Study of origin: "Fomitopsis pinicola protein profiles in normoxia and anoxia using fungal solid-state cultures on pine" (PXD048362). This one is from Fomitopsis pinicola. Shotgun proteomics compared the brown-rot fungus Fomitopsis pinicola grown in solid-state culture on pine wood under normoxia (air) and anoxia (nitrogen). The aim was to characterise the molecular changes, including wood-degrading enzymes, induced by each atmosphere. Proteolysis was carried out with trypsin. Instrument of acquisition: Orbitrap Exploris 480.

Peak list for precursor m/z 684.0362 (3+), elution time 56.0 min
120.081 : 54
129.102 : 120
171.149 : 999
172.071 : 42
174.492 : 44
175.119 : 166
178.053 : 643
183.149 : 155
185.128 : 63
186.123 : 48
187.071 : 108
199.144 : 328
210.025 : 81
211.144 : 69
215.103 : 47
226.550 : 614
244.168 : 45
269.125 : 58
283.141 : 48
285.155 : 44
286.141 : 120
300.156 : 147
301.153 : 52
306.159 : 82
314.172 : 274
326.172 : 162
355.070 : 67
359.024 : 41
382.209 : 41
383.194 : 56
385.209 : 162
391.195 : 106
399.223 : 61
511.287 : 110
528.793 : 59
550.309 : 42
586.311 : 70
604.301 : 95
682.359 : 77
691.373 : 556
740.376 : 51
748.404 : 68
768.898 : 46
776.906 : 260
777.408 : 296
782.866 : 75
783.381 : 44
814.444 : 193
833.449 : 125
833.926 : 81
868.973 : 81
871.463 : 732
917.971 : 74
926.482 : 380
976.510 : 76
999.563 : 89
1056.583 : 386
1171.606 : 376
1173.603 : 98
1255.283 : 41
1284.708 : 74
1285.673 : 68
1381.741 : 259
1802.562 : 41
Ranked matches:
1. VVDALGNPIDGKGPINVSER 0.99
Elemental formula: C88H148N26O30
Precursor mass error: +0.6 ppm
Explained intensity: 75%
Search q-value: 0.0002
Protein: ATP synthase subunit alpha (FOMPIDRAFT_159392, S8DM23)
Fragment matches:
120.081 : 54 ?
129.102 : 120 ?
171.149 : 999 a2
172.071 : 42 int GN
174.492 : 44 ?
175.119 : 166 y1
178.053 : 643 ?
183.149 : 155 int PI-CO
185.128 : 63 int AL
186.123 : 48 int GK
187.071 : 108 int DA
199.144 : 328 b2
210.025 : 81 ?
211.144 : 69 int PI
215.103 : 47 int VD
226.550 : 614 ?
244.168 : 45 ?
269.125 : 58 int GNP
283.141 : 48 ?
285.155 : 44 int LGN
286.141 : 120 int VDA
300.156 : 147 int DAL
301.153 : 52 int DGK
306.159 : 82 ?
314.172 : 274 b3
326.172 : 162 int PID
355.070 : 67 ?
359.024 : 41 ?
382.209 : 41 int LGNP
383.194 : 56 int PIDG
385.209 : 162 b4
391.195 : 106 y3
399.223 : 61 int VDAL
511.287 : 110 int PIDGK
528.793 : 59 y10++
550.309 : 42 ?
586.311 : 70 y11++
604.301 : 95 y5
682.359 : 77 ?
691.373 : 556 y13++
740.376 : 51 ?
748.404 : 68 y14++
768.898 : 46 ?
776.906 : 260 y15++
777.408 : 296 y15++ M+1
782.866 : 75 ?
783.381 : 44 ?
814.444 : 193 y7
833.449 : 125 y16++
833.926 : 81 ?
868.973 : 81 y17++
871.463 : 732 y8
917.971 : 74 y18-NH3++
926.482 : 380 y18++
976.510 : 76 b10-H2O
999.563 : 89 y9
1056.583 : 386 y10
1171.606 : 376 y11
1173.603 : 98 ?
1255.283 : 41 ?
1284.708 : 74 y12
1285.673 : 68 ?
1381.741 : 259 y13
1802.562 : 41 ?